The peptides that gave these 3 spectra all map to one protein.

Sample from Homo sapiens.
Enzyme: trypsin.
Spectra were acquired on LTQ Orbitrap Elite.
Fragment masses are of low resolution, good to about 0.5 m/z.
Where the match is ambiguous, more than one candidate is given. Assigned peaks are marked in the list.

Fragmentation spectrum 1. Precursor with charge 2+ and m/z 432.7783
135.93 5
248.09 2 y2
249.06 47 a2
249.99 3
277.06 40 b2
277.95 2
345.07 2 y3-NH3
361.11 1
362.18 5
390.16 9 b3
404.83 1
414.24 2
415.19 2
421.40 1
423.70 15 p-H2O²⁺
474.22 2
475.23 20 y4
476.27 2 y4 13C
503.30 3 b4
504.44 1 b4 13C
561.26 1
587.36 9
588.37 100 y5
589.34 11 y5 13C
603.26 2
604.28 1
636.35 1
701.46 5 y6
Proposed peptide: YLLLNPK[Label:2H(4)] 0.99

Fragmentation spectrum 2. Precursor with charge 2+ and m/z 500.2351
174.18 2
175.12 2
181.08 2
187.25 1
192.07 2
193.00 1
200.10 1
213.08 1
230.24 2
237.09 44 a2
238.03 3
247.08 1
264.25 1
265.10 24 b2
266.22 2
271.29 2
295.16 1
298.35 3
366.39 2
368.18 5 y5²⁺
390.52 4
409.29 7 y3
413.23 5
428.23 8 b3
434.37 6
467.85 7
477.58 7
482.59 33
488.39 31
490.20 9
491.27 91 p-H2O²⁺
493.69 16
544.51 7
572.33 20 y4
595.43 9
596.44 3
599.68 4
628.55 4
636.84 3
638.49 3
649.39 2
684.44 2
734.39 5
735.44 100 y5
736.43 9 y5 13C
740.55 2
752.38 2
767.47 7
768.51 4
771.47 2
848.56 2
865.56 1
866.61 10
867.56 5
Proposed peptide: TYYYNNR[Label:13C(6)] 0.99

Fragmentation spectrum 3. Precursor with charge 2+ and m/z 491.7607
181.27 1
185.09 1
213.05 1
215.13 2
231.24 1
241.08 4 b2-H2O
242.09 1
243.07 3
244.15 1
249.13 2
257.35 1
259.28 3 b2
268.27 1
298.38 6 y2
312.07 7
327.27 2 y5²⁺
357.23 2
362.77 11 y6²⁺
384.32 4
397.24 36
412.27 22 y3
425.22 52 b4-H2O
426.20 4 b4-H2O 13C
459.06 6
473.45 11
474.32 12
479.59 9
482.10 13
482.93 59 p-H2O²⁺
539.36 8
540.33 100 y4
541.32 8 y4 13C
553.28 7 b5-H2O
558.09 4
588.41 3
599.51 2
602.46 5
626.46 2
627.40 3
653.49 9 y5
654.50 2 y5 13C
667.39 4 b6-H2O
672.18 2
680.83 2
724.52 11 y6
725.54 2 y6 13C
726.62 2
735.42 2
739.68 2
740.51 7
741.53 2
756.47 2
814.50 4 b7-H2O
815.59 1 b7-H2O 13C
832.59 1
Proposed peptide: EEAIQNFK[Label:2H(4)] 0.99

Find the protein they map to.
Transcription elongation regulator 1 (TCERG1, O14776).

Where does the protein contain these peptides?
TYYYNNR (445-451), YLLLNPK (694-700), EEAIQNFK (897-904).

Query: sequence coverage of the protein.
Of 1098 residues, they cover 22 (2%).